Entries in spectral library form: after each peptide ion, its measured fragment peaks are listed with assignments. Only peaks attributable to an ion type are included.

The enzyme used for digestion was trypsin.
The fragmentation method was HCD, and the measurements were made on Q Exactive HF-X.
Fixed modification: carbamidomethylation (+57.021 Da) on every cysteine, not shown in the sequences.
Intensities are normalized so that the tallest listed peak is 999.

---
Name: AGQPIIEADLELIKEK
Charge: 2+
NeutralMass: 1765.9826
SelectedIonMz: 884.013
peak_list:
  - mass: 101.073
    rel: 444
    ion: "a2"
  - mass: 129.068
    rel: 165
    ion: "b2"
  - mass: 129.104
    rel: 133
    ion: "y1-H2O"
  - mass: 130.088
    rel: 29
    ion: "y1-NH3"
  - mass: 147.115
    rel: 57
    ion: "y1"
  - mass: 183.152
    rel: 368
    ion: "internal PI-CO"
  - mass: 186.090
    rel: 97
    ion: "internal GQ"
  - mass: 199.183
    rel: 54
    ion: "internal II-CO"
  - mass: 211.147
    rel: 330
    ion: "internal PI"
  - mass: 215.142
    rel: 35
    ion: "internal IE-CO"
  - mass: 227.178
    rel: 33
    ion: "internal II"
  - mass: 229.133
    rel: 80
    ion: "a3"
  - mass: 243.137
    rel: 44
    ion: "internal IE"
  - mass: 257.128
    rel: 325
    ion: "b3"
  - mass: 258.151
    rel: 49
    ion: "y2-H2O"
  - mass: 276.159
    rel: 91
    ion: "y2"
  - mass: 314.175
    rel: 20
    ion: "internal IEA"
  - mass: 324.233
    rel: 153
    ion: "internal PII"
  - mass: 339.206
    rel: 22
    ion: "internal QPI"
  - mass: 354.182
    rel: 149
    ion: "b4"
  - mass: 386.247
    rel: 19
    ion: "y3-H2O"
  - mass: 404.256
    rel: 229
    ion: "y3"
  - mass: 429.207
    rel: 21
    ion: "internal IEAD"
  - mass: 439.273
    rel: 65
    ion: "a5"
  - mass: 450.240
    rel: 61
    ion: "b5-NH3"
  - mass: 453.277
    rel: 91
    ion: "internal PIIE"
  - mass: 467.268
    rel: 185
    ion: "b5"
  - mass: 517.342
    rel: 95
    ion: "y4"
  - mass: 524.317
    rel: 51
    ion: "internal PIIEA"
  - mass: 552.356
    rel: 21
    ion: "a6"
  - mass: 563.325
    rel: 25
    ion: "b6-NH3"
  - mass: 580.354
    rel: 100
    ion: "b6"
  - mass: 630.426
    rel: 81
    ion: "y5"
  - mass: 639.346
    rel: 61
    ion: "internal PIIEAD"
  - mass: 650.881
    rel: 128
    ion: "y11++"
  - mass: 707.420
    rel: 34
    ion: "y12++"
  - mass: 709.392
    rel: 38
    ion: "b7"
  - mass: 746.944
    rel: 28
    ion: "y13-H2O++"
  - mass: 755.950
    rel: 999
    ion: "y13++"
  - mass: 759.470
    rel: 66
    ion: "y6"
  - mass: 780.433
    rel: 22
    ion: "b8"
  - mass: 810.976
    rel: 75
    ion: "y14-H2O++"
  - mass: 811.472
    rel: 123
    ion: "y14-NH3++"
  - mass: 872.555
    rel: 122
    ion: "y7"
  - mass: 987.587
    rel: 145
    ion: "y8"
  - mass: 1058.625
    rel: 280
    ion: "y9"
  - mass: 1137.597
    rel: 21
    ion: "b11"
  - mass: 1169.653
    rel: 39
    ion: "y10-H2O"
  - mass: 1187.668
    rel: 497
    ion: "y10"
  - mass: 1282.735
    rel: 26
    ion: "y11-H2O"
  - mass: 1300.755
    rel: 457
    ion: "y11"
  - mass: 1413.841
    rel: 88
    ion: "y12"
  - mass: 1510.895
    rel: 396
    ion: "y13"
Match confidence: 0.99

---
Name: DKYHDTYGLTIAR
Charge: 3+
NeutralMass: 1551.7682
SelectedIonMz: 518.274
peak_list:
  - mass: 110.073
    rel: 90
    ion: "immonium H"
  - mass: 136.078
    rel: 496
    ion: "immonium Y"
  - mass: 158.095
    rel: 58
    ion: "y1-NH3"
  - mass: 175.122
    rel: 256
    ion: "y1"
  - mass: 226.122
    rel: 62
    ion: "b2-H2O"
  - mass: 230.651
    rel: 45
    ion: "y4++"
  - mass: 246.160
    rel: 264
    ion: "y2"
  - mass: 272.165
    rel: 40
    ion: "internal GLT"
  - mass: 306.700
    rel: 35
    ion: "y6-H2O++"
  - mass: 322.146
    rel: 52
    ion: "internal TYG"
  - mass: 330.147
    rel: 154
    ion: "b5++"
  - mass: 359.245
    rel: 370
    ion: "y3"
  - mass: 371.666
    rel: 64
    ion: "b6-H2O++"
  - mass: 379.203
    rel: 57
    ion: "a3"
  - mass: 380.671
    rel: 61
    ion: "b6++"
  - mass: 416.164
    rel: 48
    ion: "internal YHD"
  - mass: 460.294
    rel: 999
    ion: "y4"
  - mass: 490.718
    rel: 59
    ion: "b8++"
  - mass: 544.256
    rel: 68
    ion: "b4"
  - mass: 547.259
    rel: 35
    ion: "b9++"
  - mass: 573.380
    rel: 220
    ion: "y5"
  - mass: 573.807
    rel: 55
    ion: "y10++"
  - mass: 612.396
    rel: 67
    ion: "y6-H2O"
  - mass: 630.402
    rel: 730
    ion: "y6"
  - mass: 659.291
    rel: 79
    ion: "b5"
  - mass: 742.324
    rel: 62
    ion: "b6-H2O"
  - mass: 793.465
    rel: 165
    ion: "y7"
  - mass: 894.516
    rel: 67
    ion: "y8"
  - mass: 980.424
    rel: 133
    ion: "b8"
  - mass: 1009.538
    rel: 69
    ion: "y9"
Match confidence: 0.90